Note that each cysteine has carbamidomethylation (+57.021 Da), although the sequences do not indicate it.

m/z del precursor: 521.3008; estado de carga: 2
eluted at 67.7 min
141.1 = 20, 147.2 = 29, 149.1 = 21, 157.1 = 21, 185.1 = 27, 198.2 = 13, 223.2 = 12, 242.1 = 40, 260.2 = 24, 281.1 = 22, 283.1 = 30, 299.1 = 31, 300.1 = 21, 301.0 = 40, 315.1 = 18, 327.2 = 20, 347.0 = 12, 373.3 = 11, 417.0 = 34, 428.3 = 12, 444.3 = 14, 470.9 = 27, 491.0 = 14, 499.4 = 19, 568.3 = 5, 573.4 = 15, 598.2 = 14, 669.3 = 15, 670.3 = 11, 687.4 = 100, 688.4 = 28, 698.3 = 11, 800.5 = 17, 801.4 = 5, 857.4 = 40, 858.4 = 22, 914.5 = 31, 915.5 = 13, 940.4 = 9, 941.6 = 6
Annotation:
  147.2 y(1)
  260.2 y(2)
  373.3 y(3)
  444.3 y(4)
  573.4 y(5)
  687.4 y(6)
  800.5 y(7)
  857.4 y(8)
  914.5 y(9)
  185.1 b(2)
  242.1 b(3)
  598.2 b(6)
  669.3 b(7)
  157.1 a(2)
  327.2 a(4)
  688.4 y(6) M+1
  801.4 y(7) M+1
  858.4 y(8) M+1
  915.5 y(9) M+1
First choice: (+26.02)-TGGINEALLK
Confidence: 0.70
Lower-ranked matches: none of these, 0.30
Measured neutral mass: 1040.587 Da

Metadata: The analysed material came from Danio rerio. The sample: material: extracellular vesicles. enzyme=trypsin. Instrument: LTQ Orbitrap, HCD. MS2 resolution: low (0.5 m/z tolerance).